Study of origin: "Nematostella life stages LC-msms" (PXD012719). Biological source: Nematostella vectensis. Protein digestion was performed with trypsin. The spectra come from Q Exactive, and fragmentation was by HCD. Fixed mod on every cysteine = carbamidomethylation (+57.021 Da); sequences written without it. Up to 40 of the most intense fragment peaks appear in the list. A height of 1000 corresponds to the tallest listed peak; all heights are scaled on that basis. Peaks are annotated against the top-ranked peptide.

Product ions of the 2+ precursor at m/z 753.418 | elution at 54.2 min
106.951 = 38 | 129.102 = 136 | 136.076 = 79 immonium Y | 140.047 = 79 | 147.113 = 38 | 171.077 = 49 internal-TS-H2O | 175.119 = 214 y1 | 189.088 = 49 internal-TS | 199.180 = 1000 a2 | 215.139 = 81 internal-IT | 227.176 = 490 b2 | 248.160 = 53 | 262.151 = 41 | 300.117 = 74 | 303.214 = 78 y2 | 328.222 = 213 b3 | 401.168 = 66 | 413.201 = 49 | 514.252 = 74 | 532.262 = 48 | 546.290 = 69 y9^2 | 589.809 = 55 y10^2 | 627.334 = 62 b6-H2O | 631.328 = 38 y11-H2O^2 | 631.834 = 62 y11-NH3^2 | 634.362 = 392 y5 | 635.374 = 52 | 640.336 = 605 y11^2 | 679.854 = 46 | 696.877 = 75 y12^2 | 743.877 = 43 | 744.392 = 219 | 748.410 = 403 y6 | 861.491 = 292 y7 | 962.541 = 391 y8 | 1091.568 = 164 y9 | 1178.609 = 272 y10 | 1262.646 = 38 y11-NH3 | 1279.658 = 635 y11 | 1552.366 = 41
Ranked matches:
1. IITSETINPAYKR: 0.99
PTMs: none
Theoretical neutral mass: 1504.8249 Da
Share of listed intensity explained: 84%
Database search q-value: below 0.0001
Order taken from the database: P9-Y11